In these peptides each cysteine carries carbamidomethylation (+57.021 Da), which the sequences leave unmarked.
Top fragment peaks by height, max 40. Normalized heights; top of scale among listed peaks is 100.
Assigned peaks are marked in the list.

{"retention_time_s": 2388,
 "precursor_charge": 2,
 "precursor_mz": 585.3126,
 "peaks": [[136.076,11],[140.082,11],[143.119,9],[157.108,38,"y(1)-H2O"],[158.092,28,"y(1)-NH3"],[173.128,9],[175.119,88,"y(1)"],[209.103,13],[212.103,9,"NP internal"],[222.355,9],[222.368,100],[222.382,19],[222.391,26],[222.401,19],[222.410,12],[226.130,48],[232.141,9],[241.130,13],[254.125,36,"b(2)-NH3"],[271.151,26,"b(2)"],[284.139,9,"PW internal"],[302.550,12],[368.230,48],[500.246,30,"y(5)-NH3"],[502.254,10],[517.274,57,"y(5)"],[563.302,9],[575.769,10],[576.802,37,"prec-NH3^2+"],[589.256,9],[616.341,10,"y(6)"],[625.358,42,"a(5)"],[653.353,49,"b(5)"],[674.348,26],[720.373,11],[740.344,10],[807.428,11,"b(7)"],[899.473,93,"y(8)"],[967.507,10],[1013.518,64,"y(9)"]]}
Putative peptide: RNPWVPGSTR
Reliability: high
Lower-ranked matches: none close
Mods: none
Elemental formula: C51H80N18O14
Monoisotopic mass: 1168.6101 Da
Matched intensity: 58%
Backbone bonds with an ion: 6 of 9
From protein: Lysine--tRNA ligase (KK1_026250, A0A151SAQ9)
Order not fixed by the main ion series: P3-W4, P6-G7, S8-T9

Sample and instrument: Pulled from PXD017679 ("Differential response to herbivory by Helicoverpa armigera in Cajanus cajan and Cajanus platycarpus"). organism=Cajanus cajan. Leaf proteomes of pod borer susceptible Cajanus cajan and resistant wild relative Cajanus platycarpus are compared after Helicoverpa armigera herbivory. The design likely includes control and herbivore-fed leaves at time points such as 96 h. The peptides result from digestion with trypsin. Measurements were performed with Q Exactive HF as the instrument.